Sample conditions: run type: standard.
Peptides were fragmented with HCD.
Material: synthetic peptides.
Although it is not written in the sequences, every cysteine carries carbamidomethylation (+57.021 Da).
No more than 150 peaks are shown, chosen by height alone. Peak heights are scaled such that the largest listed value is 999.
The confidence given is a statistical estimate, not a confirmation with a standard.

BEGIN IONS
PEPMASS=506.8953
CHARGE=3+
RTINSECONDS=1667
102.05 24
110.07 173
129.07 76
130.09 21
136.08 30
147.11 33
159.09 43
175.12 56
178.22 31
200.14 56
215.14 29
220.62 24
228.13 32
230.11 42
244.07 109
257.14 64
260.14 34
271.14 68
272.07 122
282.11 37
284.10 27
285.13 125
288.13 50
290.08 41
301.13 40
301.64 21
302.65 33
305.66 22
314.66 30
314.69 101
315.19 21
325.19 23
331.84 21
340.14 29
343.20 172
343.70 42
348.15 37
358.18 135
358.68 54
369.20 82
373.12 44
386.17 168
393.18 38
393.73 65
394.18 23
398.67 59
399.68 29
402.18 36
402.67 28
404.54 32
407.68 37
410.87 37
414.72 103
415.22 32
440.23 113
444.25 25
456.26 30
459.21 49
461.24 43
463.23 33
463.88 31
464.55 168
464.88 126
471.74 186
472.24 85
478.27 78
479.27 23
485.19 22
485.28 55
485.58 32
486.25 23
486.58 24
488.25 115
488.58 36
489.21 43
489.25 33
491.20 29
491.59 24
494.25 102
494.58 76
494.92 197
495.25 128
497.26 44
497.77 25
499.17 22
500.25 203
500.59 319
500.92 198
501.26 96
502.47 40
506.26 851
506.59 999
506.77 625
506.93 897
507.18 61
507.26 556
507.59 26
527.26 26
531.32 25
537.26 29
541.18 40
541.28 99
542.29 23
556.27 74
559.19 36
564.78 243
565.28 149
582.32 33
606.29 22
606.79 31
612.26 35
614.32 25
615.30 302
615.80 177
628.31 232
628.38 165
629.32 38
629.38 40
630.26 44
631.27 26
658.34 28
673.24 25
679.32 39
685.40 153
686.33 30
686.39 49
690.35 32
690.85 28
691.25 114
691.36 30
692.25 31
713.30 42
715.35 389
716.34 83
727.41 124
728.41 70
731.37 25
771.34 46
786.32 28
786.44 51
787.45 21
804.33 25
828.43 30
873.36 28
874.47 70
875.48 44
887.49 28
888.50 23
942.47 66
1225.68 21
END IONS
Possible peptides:
- ECTWNISSTAGHR (confident, 99%)
Theoretical neutral mass: 1517.6681 Da | Explained intensity: 30%
Assignments: 175.12 y1 | 369.20 y3 | 440.23 y4 | 220.62 y4^2 | 541.28 y5 | 271.14 y5^2 | 628.31 y6 | 314.66 y6^2 | 715.35 y7 | 358.18 y7^2 | 828.43 y8 | 414.72 y8^2 | 942.47 y9 | 471.74 y9^2 | 564.78 y10^2 | 615.30 y11^2 | 463.88 y12^3 | 290.08 b2 | 691.25 b5 | 804.33 b6 | 305.66 y6-18^2 | 463.23 y9-17^2 | 556.27 y10-17^2 | 606.79 y11-17^2 | 272.07 b2-18 | 373.12 b3-18 | 559.19 b4-18 | 673.24 b5-18 | 786.32 b6-18 | 873.36 b7-18 | 102.05 a1 | 129.07 int(AG) | 200.14 int(NI-28) | 228.13 int(NI) | 230.11 int(TAG) | 260.14 int(TW-28) | 288.13 int(TW) | 301.13 int(WN) | 402.18 int(TWN) | 110.07 imm. H | 159.09 imm. W | 358.68 y7^2 13C | 415.22 y8^2 13C | 472.24 y9^2 13C | 542.29 y5 13C | 565.28 y10^2 13C | 615.80 y11^2 13C | 629.32 y6 13C | 692.25 b5 13C